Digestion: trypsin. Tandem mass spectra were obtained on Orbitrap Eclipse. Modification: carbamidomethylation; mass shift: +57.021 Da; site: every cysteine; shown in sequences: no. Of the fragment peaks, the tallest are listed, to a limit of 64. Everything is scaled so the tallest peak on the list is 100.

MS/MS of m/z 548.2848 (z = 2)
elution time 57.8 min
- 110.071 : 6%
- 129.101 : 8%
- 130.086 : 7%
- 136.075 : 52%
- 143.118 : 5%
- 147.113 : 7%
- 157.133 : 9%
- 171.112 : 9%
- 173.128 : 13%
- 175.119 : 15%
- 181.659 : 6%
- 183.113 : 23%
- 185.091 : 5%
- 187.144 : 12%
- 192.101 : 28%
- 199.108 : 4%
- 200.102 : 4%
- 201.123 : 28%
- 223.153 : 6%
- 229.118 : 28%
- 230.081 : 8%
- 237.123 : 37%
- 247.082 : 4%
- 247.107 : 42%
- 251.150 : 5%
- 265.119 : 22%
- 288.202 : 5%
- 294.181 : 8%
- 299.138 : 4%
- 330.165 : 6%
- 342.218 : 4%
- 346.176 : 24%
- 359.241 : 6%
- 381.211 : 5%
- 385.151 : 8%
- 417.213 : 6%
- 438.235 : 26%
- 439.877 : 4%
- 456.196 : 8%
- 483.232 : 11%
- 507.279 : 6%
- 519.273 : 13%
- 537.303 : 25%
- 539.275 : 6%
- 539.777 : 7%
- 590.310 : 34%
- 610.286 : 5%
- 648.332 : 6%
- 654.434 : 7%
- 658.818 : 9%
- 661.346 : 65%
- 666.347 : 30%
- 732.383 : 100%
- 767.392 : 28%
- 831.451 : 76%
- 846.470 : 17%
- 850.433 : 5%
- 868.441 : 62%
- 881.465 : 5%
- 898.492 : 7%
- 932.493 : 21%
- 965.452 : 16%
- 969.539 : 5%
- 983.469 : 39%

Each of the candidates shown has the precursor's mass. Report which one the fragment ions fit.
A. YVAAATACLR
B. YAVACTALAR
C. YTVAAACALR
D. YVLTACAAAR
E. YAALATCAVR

YTVAAACALR, candidate C.

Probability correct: 0.99
Annotated peaks: 136.075 Imm-Y | 143.118 int. VA-CO | 171.112 int. VA | 173.128 int. TV-CO | 175.119 y1 | 183.113 int. TV-H2O | 201.123 int. TV | 237.123 a2 | 247.107 b2-H2O | 265.119 b2 | 288.202 y2 | 342.218 y3-NH3 | 346.176 b3-H2O | 359.241 y3 | 417.213 b4-H2O | 519.273 y4 | 539.275 precursor-H2O++ | 539.777 precursor-NH3++ | 590.310 y5 | 661.346 y6 | 732.383 y7 | 831.451 y8 | 932.493 y9
Probably co-isolated: LDTTEVGSFK (2+), giving 147.113 y1 | 229.118 b2 | 294.181 y2 | 330.165 b3 | 381.211 y3 | 438.235 y4 | 537.303 y5 | 666.347 y6 | 767.392 y7 | 868.441 y8 | 983.469 y9